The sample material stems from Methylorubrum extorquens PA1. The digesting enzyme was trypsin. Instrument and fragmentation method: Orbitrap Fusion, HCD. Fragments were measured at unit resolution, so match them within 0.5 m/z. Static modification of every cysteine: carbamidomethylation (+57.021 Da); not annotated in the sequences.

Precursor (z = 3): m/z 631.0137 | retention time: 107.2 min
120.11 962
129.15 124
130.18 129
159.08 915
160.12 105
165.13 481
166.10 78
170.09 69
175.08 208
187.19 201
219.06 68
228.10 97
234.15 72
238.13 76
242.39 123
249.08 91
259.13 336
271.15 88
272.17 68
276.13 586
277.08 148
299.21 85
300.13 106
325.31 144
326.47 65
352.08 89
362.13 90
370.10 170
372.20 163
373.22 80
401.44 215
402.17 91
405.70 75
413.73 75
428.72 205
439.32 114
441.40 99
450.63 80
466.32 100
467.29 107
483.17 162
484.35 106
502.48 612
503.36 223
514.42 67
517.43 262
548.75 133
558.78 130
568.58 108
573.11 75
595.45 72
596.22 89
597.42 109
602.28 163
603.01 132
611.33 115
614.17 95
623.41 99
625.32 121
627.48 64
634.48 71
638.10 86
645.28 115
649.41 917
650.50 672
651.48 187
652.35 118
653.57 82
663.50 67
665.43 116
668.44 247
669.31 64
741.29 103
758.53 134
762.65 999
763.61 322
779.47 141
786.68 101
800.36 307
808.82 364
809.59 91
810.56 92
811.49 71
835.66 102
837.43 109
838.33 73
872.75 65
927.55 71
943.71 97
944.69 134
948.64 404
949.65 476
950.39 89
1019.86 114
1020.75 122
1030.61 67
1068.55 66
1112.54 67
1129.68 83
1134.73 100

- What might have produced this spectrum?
  #1 FQPGTNLNAWLFTILR (0.99)

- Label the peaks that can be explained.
  120.11 is F immonium, 159.08 is W immonium, 175.08 is y1, 259.13 is b2-NH3, 276.13 is b2, 325.31 is y5^2+, 401.44 is y3, 502.48 is y4, 503.36 is y4 iso1, 514.42 is b5-NH3, 625.32 is parent-H2O^3+, 627.48 is b6-H2O, 645.28 is b6, 649.41 is y5, 758.53 is b7, 762.65 is y6, 763.61 is y6 iso1, 808.82 is y14^2+, 872.75 is y15^2+, 943.71 is b9, 948.64 is y7, 1019.86 is y8, 1112.54 is b10-NH3, 1129.68 is b10

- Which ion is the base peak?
  The ion y6 accounts for m/z 762.65: the last 6 residues (LFTILR), charge 1+.